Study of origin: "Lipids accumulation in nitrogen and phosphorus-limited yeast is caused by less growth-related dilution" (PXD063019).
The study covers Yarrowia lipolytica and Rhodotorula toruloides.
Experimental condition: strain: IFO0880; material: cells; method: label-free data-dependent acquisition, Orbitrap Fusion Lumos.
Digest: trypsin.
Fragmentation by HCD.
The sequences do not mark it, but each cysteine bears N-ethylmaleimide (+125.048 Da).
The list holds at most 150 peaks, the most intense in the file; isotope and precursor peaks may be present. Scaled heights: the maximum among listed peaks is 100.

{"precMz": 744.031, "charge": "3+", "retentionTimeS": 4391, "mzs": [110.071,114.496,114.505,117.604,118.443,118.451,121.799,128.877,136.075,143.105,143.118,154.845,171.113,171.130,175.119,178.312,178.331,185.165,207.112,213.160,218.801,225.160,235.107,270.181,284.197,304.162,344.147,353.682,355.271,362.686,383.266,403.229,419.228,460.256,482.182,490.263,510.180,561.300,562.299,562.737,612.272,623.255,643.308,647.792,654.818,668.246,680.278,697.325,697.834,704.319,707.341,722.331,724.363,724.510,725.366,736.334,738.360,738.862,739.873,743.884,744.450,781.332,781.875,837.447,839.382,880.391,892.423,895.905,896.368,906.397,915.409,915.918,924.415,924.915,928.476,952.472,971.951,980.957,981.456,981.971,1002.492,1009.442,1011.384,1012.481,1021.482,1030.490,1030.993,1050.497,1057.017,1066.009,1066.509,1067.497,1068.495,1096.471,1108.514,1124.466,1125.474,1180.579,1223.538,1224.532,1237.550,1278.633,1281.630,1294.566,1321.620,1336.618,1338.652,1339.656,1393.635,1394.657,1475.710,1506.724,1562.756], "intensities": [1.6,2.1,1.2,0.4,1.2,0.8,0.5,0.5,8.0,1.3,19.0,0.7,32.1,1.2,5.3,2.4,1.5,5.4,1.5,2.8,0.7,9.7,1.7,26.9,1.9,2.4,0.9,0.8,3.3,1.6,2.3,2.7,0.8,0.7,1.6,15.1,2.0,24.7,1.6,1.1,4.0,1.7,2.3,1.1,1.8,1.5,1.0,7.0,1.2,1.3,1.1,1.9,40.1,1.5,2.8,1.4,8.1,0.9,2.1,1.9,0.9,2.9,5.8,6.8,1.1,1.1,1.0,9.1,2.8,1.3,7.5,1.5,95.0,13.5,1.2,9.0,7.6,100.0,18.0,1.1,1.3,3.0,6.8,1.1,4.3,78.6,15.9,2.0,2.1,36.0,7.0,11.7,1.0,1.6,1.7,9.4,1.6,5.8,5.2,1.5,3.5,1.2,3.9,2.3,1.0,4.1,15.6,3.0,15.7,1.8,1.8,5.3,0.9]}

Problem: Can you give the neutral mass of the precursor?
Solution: 2229.071 Da = 3 × (m/z − 1.00728).

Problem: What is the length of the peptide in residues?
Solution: Length: 20 residues.

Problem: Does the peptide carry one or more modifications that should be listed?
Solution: None.

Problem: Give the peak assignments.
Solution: 175.119 is y1; 304.162 is y2; 403.229 is y3; 490.263 is y4; 561.300 is y5; 724.363 is y6; 362.686 is y6++; 837.447 is y7; 419.228 is y7++; 952.472 is y8; 1067.497 is y9; 1180.579 is y10; 1281.630 is y11; 1338.652 is y12; 1475.710 is y13; 738.360 is y13++; 1562.756 is y14; 781.875 is y14++; 895.905 is y15++; 924.415 is y16++; 980.957 is y17++; 1030.490 is y18++; 1066.009 is y19++; 171.113 is b2; 270.181 is b3; 383.266 is b4; 1050.497 is b10; 1393.635 is b13; 697.325 is b13++; 1506.724 is b14; 707.341 is y6-NH3; 353.682 is y6-H2O++; 1321.620 is y12-NH3; 915.409 is y16-H2O++; 971.951 is y17-H2O++; 1021.482 is y18-H2O++; 143.118 is a2; 355.271 is a4; 185.165 is internal VI-CO; 207.112 is internal YA-CO; 213.160 is internal VI; 235.107 is internal YA; 284.197 is internal AVI; 344.147 is internal LDD; 510.180 is internal GCSH; 110.071 is Imm-H; 136.075 is Imm-Y; 562.299 is y5 M+1; 725.366 is y6 M+1; 738.862 is y13++ M+1; 915.918 is y16-H2O++ M+1; 924.915 is y16++ M+1; 981.456 is y17++ M+1; 1030.993 is y18++ M+1; 1066.509 is y19++ M+1; 1068.495 is y9 M+1; 1339.656 is y12 M+1

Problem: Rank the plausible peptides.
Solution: {"VAVIGCSHGTLDDIYASVER": "secure, 99%"}